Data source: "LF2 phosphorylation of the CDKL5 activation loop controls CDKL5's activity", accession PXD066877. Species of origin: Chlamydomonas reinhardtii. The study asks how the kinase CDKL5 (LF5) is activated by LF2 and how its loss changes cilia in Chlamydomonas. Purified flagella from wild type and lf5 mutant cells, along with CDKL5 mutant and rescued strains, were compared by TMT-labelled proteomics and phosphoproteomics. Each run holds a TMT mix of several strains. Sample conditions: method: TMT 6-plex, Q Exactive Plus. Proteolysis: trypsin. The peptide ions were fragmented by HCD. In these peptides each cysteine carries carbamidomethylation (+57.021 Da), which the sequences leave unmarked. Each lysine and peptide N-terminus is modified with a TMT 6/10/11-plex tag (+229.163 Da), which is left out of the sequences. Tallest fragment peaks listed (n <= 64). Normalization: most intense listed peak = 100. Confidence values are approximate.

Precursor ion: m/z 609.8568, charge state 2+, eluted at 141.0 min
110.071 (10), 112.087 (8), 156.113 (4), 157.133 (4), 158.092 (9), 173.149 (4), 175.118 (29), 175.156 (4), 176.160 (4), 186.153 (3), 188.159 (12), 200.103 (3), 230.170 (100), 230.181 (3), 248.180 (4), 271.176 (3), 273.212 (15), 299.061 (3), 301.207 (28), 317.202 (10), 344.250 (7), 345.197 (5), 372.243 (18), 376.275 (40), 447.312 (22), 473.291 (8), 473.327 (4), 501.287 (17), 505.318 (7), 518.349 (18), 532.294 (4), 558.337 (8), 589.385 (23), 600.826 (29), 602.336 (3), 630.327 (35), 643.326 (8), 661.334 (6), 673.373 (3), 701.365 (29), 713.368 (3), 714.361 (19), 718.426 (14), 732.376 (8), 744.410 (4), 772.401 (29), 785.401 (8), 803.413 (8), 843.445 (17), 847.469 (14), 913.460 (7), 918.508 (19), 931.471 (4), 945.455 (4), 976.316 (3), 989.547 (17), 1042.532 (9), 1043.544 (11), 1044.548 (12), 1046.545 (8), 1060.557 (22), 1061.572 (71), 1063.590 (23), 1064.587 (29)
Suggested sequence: AAEEAAAK (confidence 99%)
Modified residues: only the fixed ones; Molecular formula: C47[13C]8H93N11[15N]2O17; Mass error: -2.5 ppm; Cleavages seen: 7 of 7
Fragment assignments:
- 230.17: whole tag
- 273.21: a1+
- 301.21: b1+
- 344.25: a2+
- 372.24: b2+
- 376.28: y1+
- 447.31: y2+
- 473.29: a3+
- 501.29: b3+
- 518.35: y3+
- 589.39: y4+
- 602.34: a4+
- 630.33: b4+
- 673.37: a5+
- 701.37: b5+
- 718.43: y5+
- 744.41: a6+
- 772.40: b6+
- 843.45: b7+
- 847.47: y6+
- 918.51: y7+